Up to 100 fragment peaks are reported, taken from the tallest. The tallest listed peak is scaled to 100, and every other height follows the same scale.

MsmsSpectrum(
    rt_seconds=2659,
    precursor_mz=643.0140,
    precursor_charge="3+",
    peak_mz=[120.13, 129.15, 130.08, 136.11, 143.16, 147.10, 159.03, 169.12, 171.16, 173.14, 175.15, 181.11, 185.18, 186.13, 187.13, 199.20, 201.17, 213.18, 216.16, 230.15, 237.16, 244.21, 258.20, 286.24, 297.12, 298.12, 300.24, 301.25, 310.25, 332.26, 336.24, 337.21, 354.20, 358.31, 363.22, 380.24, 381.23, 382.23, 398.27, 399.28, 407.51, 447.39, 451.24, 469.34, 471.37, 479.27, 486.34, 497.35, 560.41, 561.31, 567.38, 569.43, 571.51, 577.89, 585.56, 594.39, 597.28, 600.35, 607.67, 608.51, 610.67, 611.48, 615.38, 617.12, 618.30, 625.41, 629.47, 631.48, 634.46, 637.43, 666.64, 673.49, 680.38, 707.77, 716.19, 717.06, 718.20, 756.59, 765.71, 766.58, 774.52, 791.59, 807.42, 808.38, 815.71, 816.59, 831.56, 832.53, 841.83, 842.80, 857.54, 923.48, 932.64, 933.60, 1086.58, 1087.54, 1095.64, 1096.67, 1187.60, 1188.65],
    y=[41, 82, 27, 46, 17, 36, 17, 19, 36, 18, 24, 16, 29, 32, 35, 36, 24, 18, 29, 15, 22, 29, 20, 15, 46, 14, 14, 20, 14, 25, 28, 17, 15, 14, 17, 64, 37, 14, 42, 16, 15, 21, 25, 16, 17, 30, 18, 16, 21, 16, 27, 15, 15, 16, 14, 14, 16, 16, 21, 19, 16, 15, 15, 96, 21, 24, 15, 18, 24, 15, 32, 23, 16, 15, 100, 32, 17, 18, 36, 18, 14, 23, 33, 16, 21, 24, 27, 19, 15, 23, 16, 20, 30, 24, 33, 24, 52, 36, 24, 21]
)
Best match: [Gln->pyro-Glu]-QGQTVVVHYTGTLIDGKK
Probability correct: 99%
Formula: C86H139N23O27
Calculated monoisotopic mass: 1926.0211 Da
Error: -0.5 ppm
Share of listed intensity explained: 38%
Bonds covered: 15 of 17
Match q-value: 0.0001
Organism: Exaiptasia diaphana
Observed mass: 1926.020 Da
Labelled peaks:
y1+	147.10
y3+	332.26
y4+	447.39
y5+	560.41
y6+	673.49
y7+	774.52
y8+	831.56
y9+	932.64
y10+	1095.64
y11++	617.12
y12++	666.64
y13++	716.19
y14++	765.71
b2+	169.12
b3+	297.12
b4+	398.27
b5+	497.35
y1-H2O+	129.15
y2-NH3+	258.20
b4-H2O+	380.24
b5-H2O+	479.27
a5+	469.34
imm(Y)	136.11
b4+ 13C	399.28
y10+ 13C	1096.67

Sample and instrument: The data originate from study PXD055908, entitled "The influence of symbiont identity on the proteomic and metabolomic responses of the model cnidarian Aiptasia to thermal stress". Sample organism: Exaiptasia diaphana. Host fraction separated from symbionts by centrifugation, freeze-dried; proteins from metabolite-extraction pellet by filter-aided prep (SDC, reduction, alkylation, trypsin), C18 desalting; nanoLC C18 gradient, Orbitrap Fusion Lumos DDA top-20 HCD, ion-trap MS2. Recorded for this sample: material: host tissue fraction (symbionts removed). Cleavage enzyme: trypsin. Spectra from Orbitrap Fusion Lumos, fragmentation method HCD. The fragment scans are low resolution (about ±0.5 m/z).